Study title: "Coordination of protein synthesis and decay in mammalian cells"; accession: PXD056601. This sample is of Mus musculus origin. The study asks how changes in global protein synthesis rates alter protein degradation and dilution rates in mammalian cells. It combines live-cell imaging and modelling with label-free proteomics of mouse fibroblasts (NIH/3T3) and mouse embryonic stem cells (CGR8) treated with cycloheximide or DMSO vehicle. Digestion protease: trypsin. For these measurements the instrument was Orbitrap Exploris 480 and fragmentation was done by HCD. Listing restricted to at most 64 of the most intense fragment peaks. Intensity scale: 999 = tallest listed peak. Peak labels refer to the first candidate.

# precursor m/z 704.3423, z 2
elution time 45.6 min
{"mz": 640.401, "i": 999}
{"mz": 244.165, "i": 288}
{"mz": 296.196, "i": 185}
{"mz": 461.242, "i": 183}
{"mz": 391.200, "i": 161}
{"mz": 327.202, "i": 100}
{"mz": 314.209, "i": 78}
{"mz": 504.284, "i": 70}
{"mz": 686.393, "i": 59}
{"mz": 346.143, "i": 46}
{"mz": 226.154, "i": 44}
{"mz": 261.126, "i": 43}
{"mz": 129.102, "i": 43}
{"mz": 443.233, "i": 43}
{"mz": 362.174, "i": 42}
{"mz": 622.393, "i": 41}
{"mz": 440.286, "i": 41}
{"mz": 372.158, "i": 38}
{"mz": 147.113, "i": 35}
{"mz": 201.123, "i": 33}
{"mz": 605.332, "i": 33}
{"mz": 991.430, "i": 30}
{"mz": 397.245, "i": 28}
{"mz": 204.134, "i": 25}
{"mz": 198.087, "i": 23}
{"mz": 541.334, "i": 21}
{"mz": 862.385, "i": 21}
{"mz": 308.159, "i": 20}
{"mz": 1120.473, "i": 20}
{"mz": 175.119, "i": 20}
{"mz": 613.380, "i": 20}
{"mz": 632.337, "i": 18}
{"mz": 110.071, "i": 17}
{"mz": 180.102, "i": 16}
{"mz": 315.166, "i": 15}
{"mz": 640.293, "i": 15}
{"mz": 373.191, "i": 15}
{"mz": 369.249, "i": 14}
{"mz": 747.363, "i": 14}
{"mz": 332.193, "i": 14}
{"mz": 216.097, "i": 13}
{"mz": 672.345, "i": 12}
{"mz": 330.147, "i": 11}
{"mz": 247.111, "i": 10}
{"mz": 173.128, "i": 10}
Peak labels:
147.11  y1
204.13  y2
332.19  y3
129.10  y1-H2O
315.17  y3-NH3
541.33  y5-NH3
672.35  precursor-CH4SO++
Suggested sequence: M(+15.99)TEDNKDLIQGK [50%]
Precursor neutral mass: 1406.670 Da